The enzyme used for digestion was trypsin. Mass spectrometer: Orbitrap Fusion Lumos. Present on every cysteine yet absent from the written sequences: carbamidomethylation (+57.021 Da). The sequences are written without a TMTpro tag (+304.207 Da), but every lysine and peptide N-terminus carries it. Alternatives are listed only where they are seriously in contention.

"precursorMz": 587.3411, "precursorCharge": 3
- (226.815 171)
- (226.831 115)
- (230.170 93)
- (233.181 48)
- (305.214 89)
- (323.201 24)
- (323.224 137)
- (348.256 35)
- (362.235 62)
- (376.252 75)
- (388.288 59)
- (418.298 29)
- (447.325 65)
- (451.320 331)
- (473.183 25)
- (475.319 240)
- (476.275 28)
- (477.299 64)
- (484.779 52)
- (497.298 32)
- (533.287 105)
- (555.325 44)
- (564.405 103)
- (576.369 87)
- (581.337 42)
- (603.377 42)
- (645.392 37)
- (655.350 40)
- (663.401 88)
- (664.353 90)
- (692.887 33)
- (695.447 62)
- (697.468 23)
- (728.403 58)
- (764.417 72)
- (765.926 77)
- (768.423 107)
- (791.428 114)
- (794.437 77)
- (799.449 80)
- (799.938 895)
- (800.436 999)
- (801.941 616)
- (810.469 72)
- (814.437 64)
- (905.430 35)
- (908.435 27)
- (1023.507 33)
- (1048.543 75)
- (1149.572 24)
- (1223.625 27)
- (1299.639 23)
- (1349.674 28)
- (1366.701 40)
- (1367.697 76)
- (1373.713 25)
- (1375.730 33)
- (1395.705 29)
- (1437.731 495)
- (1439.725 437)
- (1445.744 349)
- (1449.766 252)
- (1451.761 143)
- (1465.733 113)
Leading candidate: ATVSMRDMLK
Estimated confidence: 99%
Could also be: -
Modified residues: only the fixed ones
Error: +1.9 ppm
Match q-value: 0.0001
Observed mass: 1759.001 Da
Ion assignments:
tag ion	305.214
a1	348.256
b1	376.252
y1	451.320
b2	477.299
b7^2+	533.287
y2	564.405
b3	576.369
p-H2O^3+	581.337
b4-H2O	645.392
b9^2+	655.350
b4	663.401
y9^2+	692.887
y3	695.447
b5	794.437
y4	810.469
b7-NH3	1048.543